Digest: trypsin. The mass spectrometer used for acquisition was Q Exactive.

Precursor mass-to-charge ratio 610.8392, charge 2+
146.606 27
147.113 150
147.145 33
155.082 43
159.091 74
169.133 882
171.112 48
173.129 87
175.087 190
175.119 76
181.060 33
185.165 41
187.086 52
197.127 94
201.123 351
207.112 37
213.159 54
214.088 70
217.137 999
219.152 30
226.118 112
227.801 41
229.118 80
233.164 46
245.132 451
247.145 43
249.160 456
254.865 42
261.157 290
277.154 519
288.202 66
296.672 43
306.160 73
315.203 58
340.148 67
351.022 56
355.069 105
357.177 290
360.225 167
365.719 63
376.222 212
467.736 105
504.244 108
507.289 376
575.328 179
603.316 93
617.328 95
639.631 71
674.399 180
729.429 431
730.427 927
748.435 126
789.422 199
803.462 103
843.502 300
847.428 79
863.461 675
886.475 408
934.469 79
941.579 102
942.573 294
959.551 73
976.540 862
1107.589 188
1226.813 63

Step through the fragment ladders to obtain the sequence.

The neutral mass is 1219.664 Da for the 2+ precursor at m/z 610.8392.

y ladder from the C-terminus, baseline water + proton = 19.018:
y1 147.113: +128.095 = K
y2 261.157: +114.044 = N
y3 360.225: +99.068 = V
y4 507.289: +147.064 = F
y6 748.435: +241.146 = a gap that could be L/I + Q
y7 863.461: +115.026 = D
y8 976.540: +113.079 = L/I
y9 1107.589: +131.049 = M
Delta (MH+ - last y): 113.08 = L/I

Sequence with mass gaps: LMLD[241.146]FVNK. I and L are not distinguished.

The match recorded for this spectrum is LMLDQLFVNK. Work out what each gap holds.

Gap 241.146 -> QL (241.143)
Its calculated mass is 1219.663 Da, and the precursor gives 1219.664.

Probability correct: 0.99
Peaks accounted for: 147.11 is y1, 217.14 is a2, 245.13 is b2, 261.16 is y2, 357.18 is internal-LDQ, 360.23 is y3, 504.24 is internal-DQLF, 507.29 is y4, 748.44 is y6, 863.46 is y7, 976.54 is y8, 1107.59 is y9